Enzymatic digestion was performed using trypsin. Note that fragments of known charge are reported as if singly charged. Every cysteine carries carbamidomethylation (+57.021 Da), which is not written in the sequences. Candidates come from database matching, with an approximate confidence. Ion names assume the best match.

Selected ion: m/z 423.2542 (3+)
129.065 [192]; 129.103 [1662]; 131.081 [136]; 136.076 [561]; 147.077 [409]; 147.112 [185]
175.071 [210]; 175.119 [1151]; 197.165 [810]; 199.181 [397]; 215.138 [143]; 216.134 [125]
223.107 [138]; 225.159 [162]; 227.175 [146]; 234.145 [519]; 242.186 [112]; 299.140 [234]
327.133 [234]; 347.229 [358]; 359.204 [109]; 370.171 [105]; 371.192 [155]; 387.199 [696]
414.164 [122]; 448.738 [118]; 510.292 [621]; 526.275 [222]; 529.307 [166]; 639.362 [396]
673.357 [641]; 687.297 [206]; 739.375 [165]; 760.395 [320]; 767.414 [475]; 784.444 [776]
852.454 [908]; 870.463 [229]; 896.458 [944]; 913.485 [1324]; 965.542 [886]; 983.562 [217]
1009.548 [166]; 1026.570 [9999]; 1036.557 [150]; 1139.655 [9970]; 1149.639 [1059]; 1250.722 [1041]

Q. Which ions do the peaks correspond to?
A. 175.119 y1; 387.199 y3; 784.444 y6; 913.485 y7; 1026.570 y8; 1139.655 y9; 242.186 b2; 370.171 y3-NH3; 526.275 y4-NH3; 639.362 y5-NH3; 767.414 y6-NH3; 896.458 y7-NH3; 448.738 y7-NH3^2+; 1009.548 y8-NH3; 225.159 b2-NH3; 234.145 b4-NH3^2+; 199.181 internal II-CO; 227.175 internal II; 371.192 internal IEQ

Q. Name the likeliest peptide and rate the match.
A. KIIEQIRPDR
ID confidence: almost certain

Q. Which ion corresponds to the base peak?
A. Peak at m/z 1026.570, assigned y8: the last 8 residues (IEQIRPDR), charge 1+.

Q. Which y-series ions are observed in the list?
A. y1, y3, y6, y7, y8 and y9.

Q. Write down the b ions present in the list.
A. b2.